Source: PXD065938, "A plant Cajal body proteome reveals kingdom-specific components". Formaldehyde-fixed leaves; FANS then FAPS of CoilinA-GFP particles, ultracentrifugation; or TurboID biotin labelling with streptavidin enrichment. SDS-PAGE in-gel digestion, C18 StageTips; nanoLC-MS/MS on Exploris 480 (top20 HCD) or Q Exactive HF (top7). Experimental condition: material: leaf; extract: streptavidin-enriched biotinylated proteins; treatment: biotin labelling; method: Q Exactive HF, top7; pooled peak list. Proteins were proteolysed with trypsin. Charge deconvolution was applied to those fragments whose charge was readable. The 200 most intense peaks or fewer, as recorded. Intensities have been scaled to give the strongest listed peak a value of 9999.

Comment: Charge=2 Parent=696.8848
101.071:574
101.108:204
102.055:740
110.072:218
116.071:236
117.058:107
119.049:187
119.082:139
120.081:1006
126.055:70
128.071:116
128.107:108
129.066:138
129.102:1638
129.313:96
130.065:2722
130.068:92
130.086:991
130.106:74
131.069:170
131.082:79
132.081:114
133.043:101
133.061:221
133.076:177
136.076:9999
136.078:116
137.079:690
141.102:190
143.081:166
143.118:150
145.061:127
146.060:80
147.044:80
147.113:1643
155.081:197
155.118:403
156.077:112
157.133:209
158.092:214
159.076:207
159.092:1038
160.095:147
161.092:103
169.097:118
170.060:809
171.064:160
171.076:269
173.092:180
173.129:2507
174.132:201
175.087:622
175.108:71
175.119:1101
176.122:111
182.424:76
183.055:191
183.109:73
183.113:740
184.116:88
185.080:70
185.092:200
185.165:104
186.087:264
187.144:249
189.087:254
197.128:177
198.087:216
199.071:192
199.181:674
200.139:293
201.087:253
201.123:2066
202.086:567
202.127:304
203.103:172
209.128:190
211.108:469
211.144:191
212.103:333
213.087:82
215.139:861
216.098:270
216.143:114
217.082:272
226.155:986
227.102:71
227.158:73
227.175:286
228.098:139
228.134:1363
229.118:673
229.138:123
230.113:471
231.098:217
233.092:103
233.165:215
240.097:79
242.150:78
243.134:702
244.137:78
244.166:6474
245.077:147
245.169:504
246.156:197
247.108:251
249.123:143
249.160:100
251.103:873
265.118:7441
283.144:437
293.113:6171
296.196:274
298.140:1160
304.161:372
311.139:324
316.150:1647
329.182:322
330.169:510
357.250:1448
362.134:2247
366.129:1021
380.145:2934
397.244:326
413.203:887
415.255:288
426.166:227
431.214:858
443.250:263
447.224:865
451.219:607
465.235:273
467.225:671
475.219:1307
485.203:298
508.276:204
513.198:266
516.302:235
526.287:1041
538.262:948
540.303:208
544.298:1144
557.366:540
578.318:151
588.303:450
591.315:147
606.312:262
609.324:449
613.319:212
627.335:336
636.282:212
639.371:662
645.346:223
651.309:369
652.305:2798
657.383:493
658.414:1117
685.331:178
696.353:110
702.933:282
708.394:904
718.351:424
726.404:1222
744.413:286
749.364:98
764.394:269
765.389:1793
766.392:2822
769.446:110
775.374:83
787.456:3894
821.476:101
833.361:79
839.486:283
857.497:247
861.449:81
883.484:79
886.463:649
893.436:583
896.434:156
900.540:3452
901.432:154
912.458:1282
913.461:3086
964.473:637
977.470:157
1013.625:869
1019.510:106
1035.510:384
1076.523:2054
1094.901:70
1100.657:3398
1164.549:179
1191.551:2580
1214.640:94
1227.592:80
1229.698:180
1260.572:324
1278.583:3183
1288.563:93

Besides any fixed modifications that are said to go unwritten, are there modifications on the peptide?
Negative.

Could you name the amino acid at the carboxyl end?
K = lysine.

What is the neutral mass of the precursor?
1391.755 Da, obtained as 2 × (m/z − 1.00728).

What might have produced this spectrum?
YESLIETTVIPK
Probability correct: 0.99

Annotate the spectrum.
[(101.108, "immonium K"), (102.055, "immonium E"), (129.102, "y1-H2O"), (130.086, "y1-NH3"), (136.076, "immonium Y"), (137.079, "immonium Y M+1"), (147.113, "y1"), (173.129, "int(SL-CO)"), (174.132, "int(SL-CO) M+1"), (175.108, "int(TT-CO)"), (183.113, "int(SL-H2O)"), (184.116, "int(SL-H2O) M+1"), (185.092, "int(TT-H2O)"), (189.087, "int(ES-CO)"), (199.071, "int(ES-H2O)"), (199.181, "int(LI-CO)"), (201.123, "int(SL)"), (202.127, "int(SL) M+1"), (203.103, "int(TT)"), (211.144, "int(IP)"), (213.087, "int(ET-H2O)"), (215.139, "int(IE-CO)"), (216.143, "int(IE-CO) M+1"), (217.082, "int(ES)"), (226.155, "y2-H2O"), (227.158, "y2-H2O M+1"), (227.175, "int(LI)"), (231.098, "int(ET)"), (243.134, "int(IE)"), (244.137, "int(IE) M+1"), (244.166, "y2"), (245.169, "y2 M+1"), (265.118, "a2"), (293.113, "b2"), (357.250, "y3"), (362.134, "b3-H2O"), (380.145, "b3"), (415.255, "int(TTVI)"), (431.214, "int(ETTV)"), (443.250, "int(ESLI)"), (475.219, "b4-H2O"), (557.366, "y5"), (578.318, "a5"), (588.303, "b5-H2O"), (606.312, "b5"), (658.414, "y6"), (769.446, "y7-H2O"), (787.456, "y7"), (900.540, "y8"), (1013.625, "y9"), (1100.657, "y10"), (1229.698, "y11")]

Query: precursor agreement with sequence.
By calculation the m/z is 696.8847, which means an error of +0.2 ppm.

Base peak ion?
For m/z 136.076, the assignment is immonium Y: the immonium ion of tyrosine.

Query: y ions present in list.
y1, y2, y3, y5, y6, y7, y8, y9, y10 and y11.